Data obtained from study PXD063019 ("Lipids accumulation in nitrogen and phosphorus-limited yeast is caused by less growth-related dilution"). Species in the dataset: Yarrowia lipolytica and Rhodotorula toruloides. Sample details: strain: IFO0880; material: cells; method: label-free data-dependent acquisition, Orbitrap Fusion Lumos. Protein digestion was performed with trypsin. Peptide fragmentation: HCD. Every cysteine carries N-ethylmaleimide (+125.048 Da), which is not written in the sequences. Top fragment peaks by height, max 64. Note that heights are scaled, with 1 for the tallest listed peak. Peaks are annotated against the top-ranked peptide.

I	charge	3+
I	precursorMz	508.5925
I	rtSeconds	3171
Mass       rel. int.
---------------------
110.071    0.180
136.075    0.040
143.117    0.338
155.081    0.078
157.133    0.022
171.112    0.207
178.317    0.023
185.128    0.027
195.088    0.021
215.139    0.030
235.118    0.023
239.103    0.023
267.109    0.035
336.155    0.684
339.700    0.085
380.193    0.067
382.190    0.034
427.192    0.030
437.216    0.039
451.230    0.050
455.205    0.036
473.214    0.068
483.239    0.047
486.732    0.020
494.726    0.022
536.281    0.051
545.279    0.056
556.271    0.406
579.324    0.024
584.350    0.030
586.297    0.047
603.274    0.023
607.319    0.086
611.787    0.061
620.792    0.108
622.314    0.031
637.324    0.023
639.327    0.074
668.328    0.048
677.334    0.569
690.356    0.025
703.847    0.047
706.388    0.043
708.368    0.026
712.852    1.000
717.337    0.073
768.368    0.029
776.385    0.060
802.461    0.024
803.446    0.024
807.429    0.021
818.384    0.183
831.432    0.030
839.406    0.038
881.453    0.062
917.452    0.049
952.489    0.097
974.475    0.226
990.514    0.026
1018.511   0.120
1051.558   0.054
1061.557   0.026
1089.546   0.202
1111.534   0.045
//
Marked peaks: 239.103 [y2 +GY] | 336.155 [y3 +P] | 473.214 [y4 +H] | 586.297 [y5 +I] | 717.337 [y6 +M] | 818.384 [y7 +T] | 917.452 [y8 +V] | 974.475 [y9 +G] | 1111.534 [y10 +H] | 556.271 [y10^2] | 620.792 [y11^2 +E] | 677.334 [y12^2 +L] | 712.852 [y13^2 +A] | 171.112 [b2 +VA] | 607.319 [b6] | 706.388 [b7 +V] | 807.429 [b8 +T] | 1051.558 [b10 +MI] | 455.205 [y4-H2O] | 611.787 [y11-H2O^2] | 668.328 [y12-H2O^2] | 703.847 [y13-H2O^2] | 143.117 [a2] | 579.324 [a6] | 155.081 [internal PG] | 157.133 [internal AL-CO] | 185.128 [internal AL] | 195.088 [internal HG] | 235.118 [internal HP] | 267.109 [internal EH] | 380.193 [internal LEH] | 382.190 [internal MIH] | 437.216 [internal LEHG] | 451.230 [internal ALEH] | 483.239 [internal TMIH] | 110.071 [H immonium] | 136.075 [Y immonium]
Putative peptide: VALEHGVTMIHPGY
Est. probability: 0.99
PTMs: none; Chemical formula: C69H106N18O19S; Calculated monoisotopic mass: 1522.7602 Da; Precursor mass error: -3.0 ppm; Intensity explained: 80%; Bonds covered: 12 of 13; Neutral mass: 1522.756 Da; Order not shown by the fragments: G13-Y14